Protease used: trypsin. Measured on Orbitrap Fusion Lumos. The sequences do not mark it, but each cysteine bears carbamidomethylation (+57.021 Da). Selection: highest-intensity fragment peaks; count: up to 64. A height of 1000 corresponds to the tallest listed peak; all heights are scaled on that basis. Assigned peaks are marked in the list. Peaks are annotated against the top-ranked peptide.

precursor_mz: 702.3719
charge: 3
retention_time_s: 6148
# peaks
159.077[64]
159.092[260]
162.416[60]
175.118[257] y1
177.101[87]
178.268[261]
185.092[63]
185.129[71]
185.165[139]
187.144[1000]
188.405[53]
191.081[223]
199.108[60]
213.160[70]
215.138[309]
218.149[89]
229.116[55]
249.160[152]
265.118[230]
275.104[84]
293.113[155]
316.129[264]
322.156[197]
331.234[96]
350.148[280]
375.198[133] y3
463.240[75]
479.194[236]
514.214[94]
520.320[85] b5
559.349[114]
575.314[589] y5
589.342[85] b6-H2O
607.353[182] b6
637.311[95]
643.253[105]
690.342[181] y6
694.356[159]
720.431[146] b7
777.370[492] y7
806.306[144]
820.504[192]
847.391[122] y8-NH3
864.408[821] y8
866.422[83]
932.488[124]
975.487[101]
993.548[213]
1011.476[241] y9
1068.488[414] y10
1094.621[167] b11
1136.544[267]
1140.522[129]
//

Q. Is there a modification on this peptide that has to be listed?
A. No reportable modification.

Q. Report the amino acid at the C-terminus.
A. Arginine, i.e. R.

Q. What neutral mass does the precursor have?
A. The m/z less the proton mass (1.00728), all multiplied by 3, is 2104.094 Da.

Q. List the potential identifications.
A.
#1 IGVIHSIVFAGFSSDSLAER, almost certain, 99%

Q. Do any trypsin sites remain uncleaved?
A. The peptide contains none.

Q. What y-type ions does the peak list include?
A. y1, y3, y5, y6, y7, y8, y9 and y10.

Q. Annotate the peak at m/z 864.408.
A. m/z 864.408: y8, the last 8 residues (SSDSLAER), charge 1+.

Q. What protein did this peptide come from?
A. acetate--CoA ligase (g.35730, A0A1B6FCB1, Cuerna arida), residues 85 to 104.